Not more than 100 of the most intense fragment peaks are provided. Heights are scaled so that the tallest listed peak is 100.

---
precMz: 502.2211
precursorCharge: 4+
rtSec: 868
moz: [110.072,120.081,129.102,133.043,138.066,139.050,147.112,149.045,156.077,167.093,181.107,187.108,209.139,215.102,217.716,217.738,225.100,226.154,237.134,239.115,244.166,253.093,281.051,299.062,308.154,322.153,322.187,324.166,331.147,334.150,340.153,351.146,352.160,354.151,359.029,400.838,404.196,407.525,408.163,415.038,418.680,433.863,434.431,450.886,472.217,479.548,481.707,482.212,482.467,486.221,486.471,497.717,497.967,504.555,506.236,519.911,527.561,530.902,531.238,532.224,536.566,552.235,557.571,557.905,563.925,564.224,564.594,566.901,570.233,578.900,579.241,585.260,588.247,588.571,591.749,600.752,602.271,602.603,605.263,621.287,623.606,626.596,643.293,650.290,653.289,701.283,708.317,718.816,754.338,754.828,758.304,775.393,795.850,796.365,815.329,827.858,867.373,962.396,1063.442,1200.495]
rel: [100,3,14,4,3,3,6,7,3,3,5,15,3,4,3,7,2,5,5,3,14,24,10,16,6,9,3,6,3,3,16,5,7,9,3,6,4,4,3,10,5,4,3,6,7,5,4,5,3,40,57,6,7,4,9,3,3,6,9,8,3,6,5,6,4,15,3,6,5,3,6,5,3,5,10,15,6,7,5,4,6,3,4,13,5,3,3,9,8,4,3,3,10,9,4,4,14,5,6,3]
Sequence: no confident match
Precursor neutral mass: 2004.855 Da

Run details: Material from Homo sapiens was analysed. The proteins were cleaved with trypsin. Acquisition: HCD on Q Exactive.